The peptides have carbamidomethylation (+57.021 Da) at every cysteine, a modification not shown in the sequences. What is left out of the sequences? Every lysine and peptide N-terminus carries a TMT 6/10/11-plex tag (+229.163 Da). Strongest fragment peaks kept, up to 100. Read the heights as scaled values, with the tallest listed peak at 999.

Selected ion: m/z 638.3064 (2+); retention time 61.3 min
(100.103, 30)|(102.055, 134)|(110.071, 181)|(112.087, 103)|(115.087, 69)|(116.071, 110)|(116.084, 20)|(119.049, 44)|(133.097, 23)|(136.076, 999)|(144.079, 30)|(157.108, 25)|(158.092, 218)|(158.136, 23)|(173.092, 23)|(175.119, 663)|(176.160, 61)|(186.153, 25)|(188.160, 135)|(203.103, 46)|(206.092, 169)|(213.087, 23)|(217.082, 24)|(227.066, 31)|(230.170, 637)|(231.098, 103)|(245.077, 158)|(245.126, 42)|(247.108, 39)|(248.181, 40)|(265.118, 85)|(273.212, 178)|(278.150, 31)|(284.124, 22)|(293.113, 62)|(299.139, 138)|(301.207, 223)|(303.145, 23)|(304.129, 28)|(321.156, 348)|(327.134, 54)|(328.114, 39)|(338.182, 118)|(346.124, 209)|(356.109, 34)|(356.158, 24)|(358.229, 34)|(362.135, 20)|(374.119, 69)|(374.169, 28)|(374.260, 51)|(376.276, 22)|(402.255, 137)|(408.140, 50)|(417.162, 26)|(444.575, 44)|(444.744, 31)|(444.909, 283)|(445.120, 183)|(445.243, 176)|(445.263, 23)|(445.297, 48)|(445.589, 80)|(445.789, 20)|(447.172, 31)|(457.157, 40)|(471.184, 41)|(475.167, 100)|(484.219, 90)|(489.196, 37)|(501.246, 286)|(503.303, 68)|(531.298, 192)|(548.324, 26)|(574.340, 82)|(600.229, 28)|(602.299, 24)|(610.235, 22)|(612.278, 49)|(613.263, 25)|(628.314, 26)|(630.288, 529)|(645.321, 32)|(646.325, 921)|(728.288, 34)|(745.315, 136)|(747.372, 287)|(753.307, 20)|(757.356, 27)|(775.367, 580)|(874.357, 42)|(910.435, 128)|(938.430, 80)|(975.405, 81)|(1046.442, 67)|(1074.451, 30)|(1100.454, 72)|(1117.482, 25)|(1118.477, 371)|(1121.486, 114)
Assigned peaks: 175.119 y1 | 338.182 y2 | 501.246 y3 | 630.288 y4 | 745.315 y5 | 874.357 y6 | 975.405 y7 | 301.207 b1 | 402.255 b2 | 531.298 b3 | 646.325 b4 | 775.367 b5 | 938.430 b6 | 157.108 y1-H2O | 158.092 y1-NH3 | 321.156 y2-NH3 | 484.219 y3-NH3 | 612.278 y4-H2O | 613.263 y4-NH3 | 728.288 y5-NH3 | 628.314 b4-H2O | 757.356 b5-H2O | 273.212 a1 | 374.260 a2 | 503.303 a3 | 747.372 a5 | 910.435 a6 | 203.103 TE-CO internal | 213.087 TE-H2O internal | 217.082 ED-CO internal | 227.066 ED-H2O internal | 231.098 TE internal | 245.077 ED internal | 265.118 EY-CO internal | 293.113 EY internal | 299.139 YY-CO internal | 327.134 YY internal | 328.114 TED-H2O internal | 346.124 TED internal | 356.109 EDE-H2O internal | 374.119 EDE internal | 408.140 DEY internal | 475.167 TEDE internal | 102.055 immonium E | 112.087 immonium R-NH3 | 136.076 immonium Y | 230.170 cleaved tag
Likeliest peptide: ATEDEYYR [0.99]
Calculated mass: 1274.5982 Da | Intensity explained: 72% | Bond coverage: 7 of 7 | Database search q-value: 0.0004 | Precursor neutral mass: 1274.598 Da | Order not fixed by the main ion series: none

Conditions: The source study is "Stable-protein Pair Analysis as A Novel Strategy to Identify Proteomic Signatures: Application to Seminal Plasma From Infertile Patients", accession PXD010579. Sample from Homo sapiens. Sample details: material: seminal plasma. The protease used was trypsin. The measurements used LTQ Orbitrap Velos as the mass spectrometer and HCD for fragmentation.